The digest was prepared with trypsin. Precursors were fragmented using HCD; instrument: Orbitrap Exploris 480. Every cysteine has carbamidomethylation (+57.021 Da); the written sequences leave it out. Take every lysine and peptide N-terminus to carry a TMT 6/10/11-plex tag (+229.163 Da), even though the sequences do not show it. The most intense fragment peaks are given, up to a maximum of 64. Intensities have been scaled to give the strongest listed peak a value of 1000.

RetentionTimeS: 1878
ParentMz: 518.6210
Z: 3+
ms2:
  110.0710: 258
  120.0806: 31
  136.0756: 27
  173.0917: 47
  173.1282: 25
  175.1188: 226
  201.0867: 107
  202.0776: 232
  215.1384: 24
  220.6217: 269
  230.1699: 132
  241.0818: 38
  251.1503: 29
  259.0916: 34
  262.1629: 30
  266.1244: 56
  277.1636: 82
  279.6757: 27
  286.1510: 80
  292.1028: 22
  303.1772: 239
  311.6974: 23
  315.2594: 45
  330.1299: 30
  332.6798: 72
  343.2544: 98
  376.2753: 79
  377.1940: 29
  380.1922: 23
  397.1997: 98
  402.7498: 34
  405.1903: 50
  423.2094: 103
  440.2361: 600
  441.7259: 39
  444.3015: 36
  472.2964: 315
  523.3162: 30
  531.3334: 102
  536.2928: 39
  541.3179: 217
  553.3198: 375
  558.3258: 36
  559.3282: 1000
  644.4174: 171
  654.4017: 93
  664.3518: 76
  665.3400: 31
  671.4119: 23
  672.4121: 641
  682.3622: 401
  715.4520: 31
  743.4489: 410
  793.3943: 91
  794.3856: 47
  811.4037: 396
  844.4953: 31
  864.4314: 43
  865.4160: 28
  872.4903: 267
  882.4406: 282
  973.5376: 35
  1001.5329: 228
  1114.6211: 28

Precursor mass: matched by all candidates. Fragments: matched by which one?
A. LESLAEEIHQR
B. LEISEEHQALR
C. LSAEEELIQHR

(A)
Match counts for b and y ions: 18 for A, 6 for B and 8 for C.

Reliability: secure
Fragment annotation: 175.12 (y1), 303.18 (y2), 440.24 (y3), 220.62 (y3(2+)), 553.32 (y4), 277.16 (y4(2+)), 682.36 (y5), 811.40 (y6), 882.44 (y7), 441.73 (y7(2+)), 343.25 (b1), 472.30 (b2), 559.33 (b3), 672.41 (b4), 743.45 (b5), 872.49 (b6), 1001.53 (b7), 1114.62 (b8), 286.15 (y2-NH3), 423.21 (y3-NH3), 536.29 (y4-NH3), 664.35 (y5-H2O), 665.34 (y5-NH3), 332.68 (y5-H2O(2+)), 793.39 (y6-H2O), 794.39 (y6-NH3), 397.20 (y6-H2O(2+)), 864.43 (y7-H2O), 865.42 (y7-NH3), 541.32 (b3-H2O), 654.40 (b4-H2O), 315.26 (a1), 444.30 (a2), 531.33 (a3), 644.42 (a4), 715.45 (a5), 844.50 (a6), 973.54 (a7), 173.09 (internal AE-CO), 201.09 (internal AE), 241.08 (internal EE-H2O), 251.15 (internal IH), 259.09 (internal EE), 266.12 (internal HQ), 330.13 (internal AEE), 380.19 (internal EIH), 110.07 (imm. H), 230.17 (cleaved tag)